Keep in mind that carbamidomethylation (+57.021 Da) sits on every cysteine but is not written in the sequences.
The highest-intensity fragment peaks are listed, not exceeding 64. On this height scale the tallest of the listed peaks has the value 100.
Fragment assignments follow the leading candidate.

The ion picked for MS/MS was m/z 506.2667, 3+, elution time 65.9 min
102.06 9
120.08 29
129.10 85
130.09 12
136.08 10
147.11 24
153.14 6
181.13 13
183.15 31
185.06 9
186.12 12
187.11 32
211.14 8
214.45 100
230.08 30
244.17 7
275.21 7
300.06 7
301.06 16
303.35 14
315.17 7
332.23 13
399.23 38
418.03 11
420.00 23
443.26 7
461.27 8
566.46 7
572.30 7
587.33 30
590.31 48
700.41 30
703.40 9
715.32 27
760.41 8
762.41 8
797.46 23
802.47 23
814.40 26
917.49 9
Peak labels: y1 (147.11); y2 (275.21); y3 (332.23); y4 (461.27); y5 (590.31); y6 (703.40); y7 (802.47); y8 (917.49); b2 (230.08); b6 (715.32); b7 (814.40); y1-18 (129.10); y1-17 (130.09); y4-18 (443.26); y5-18 (572.30); int. EGK (315.17); immonium E (102.06)
Ranking:
* DNELKDVIEEGKK	confident
Modifications: none; Precursor mass error: +0.1 ppm; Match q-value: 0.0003; Source protein: Pilin biogenesis (NAMH_1109, B9LA48); Location: 300-312; Order not fixed by the main ion series: D1-N2, E3-K5

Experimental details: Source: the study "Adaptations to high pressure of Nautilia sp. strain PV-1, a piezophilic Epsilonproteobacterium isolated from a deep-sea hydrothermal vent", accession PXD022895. The specimen is from Nautilia sp. PV-1. The study examines how hydrostatic pressure affects protein expression in a piezophilic, thermophilic, chemolithoautotrophic deep-sea vent bacterium. Cells were grown in a high-pressure continuous culture at high pressure (20 MPa) and low pressure, and in low-pressure batch culture, and compared by label-free spectral-counting proteomics with two biological and two technical replicates. Sample details: strain: PV-1; material: cells; genome: NZ_CP026530. Digestion of the proteins employed trypsin. Tandem mass spectra were obtained on Q Exactive HF.